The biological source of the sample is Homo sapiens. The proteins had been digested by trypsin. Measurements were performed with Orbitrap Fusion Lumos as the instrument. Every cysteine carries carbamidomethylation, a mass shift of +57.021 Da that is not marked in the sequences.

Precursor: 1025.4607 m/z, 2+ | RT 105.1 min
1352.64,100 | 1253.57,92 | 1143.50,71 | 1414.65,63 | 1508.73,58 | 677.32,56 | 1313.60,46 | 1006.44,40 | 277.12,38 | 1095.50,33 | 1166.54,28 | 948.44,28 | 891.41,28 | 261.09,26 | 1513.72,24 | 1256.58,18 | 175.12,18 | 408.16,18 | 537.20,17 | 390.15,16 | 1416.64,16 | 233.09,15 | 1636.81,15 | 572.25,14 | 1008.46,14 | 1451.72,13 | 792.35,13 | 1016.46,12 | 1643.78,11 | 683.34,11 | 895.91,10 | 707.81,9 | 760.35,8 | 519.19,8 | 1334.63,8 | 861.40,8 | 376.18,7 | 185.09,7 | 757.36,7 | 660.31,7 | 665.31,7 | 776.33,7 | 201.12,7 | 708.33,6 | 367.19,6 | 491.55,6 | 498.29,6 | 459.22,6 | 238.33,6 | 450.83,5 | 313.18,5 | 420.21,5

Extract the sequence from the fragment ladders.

The precursor appears at m/z 1025.4607 with charge 2+; its neutral mass is 2048.907 Da.

y series, C-terminal residue first, counted from water plus a proton (19.018):
y1 175.12: +156.10 = R
y? 677.32: +502.20 = a gap, left open
y? 792.35: +115.03 = D
y? 891.41: +99.06 = V
y? 1006.44: +115.03 = D
y? 1143.50: +137.06 = H
y? 1256.58: +113.08 = L/I
y? 1313.60: +57.02 = G
y? 1414.65: +101.05 = T
y? 1513.72: +99.07 = V
MH+ exceeds the last y ion by 536.19, corresponding to a gap, left open

With a proton (1.007) as the starting point, the b ladder from the N-terminus reads:
b2 261.09: +260.08 = possibly E + M
b3 408.16: +147.07 = F
b4 537.20: +129.04 = E

Result: [260.08 Da]FEVTGLHDVD[502.20 Da]R, incomplete where a mass is shown. L stands for leucine or isoleucine, which have the same mass.

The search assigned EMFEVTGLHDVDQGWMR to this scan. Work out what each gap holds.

- EM: calculated 260.083, observed 260.08
- QGWM: calculated 502.200, observed 502.20
Calculated mass 2048.908 Da; observed 2048.907 Da.

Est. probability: 0.99
Assigned peaks:
y_1+: 175.12
int VT: 201.12
a_2+: 233.09
b_2+: 261.09
int FE: 277.12
int FEV: 376.18
b_3-H2O+: 390.15
b_3+: 408.16
b_4-H2O+: 519.19
b_4+: 537.20
y_9++: 572.25
y_5+: 677.32
y_13++: 757.36
b_7-H2O+: 776.33
y_6+: 792.35
y_7+: 891.41
y_8+: 1006.44
parent-H2O++: 1016.46
y_9+: 1143.50
y_10+: 1256.58
y_11+: 1313.60
y_12+: 1414.65
y_13+: 1513.72